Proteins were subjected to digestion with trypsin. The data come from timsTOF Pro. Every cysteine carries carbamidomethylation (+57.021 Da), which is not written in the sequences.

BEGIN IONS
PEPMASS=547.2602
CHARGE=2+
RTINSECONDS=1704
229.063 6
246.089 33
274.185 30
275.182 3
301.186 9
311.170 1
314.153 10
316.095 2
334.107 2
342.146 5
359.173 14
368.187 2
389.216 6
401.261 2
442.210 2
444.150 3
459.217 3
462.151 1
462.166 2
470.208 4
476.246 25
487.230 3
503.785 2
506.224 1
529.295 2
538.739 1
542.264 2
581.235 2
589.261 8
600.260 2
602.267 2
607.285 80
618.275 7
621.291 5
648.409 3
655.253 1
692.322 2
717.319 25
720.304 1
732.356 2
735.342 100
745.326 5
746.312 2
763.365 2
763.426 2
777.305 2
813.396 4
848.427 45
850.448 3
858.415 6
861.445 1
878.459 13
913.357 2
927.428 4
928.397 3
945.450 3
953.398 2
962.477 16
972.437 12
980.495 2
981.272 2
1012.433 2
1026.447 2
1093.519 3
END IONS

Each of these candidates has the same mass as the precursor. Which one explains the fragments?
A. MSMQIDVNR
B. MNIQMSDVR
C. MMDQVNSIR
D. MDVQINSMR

Which one? B, MNIQMSDVR. Count of matched b and y ions: 1 for A, 11 for B, 1 for C and 1 for D.

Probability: 0.99
Peaks accounted for:
274.19 → y2
389.22 → y3
476.25 → y4
607.29 → y5
735.34 → y6
848.43 → y7
962.48 → y8
246.09 → b2
359.17 → b3
487.23 → b4
618.28 → b5
459.22 → y4-NH3
945.45 → y8-NH3
229.06 → b2-NH3
342.15 → b3-NH3
470.21 → b4-NH3
600.26 → b5-H2O
538.74 → parent-NH3++
316.10 → internal-MSD-H2O
334.11 → internal-MSD
462.17 → internal-QMSD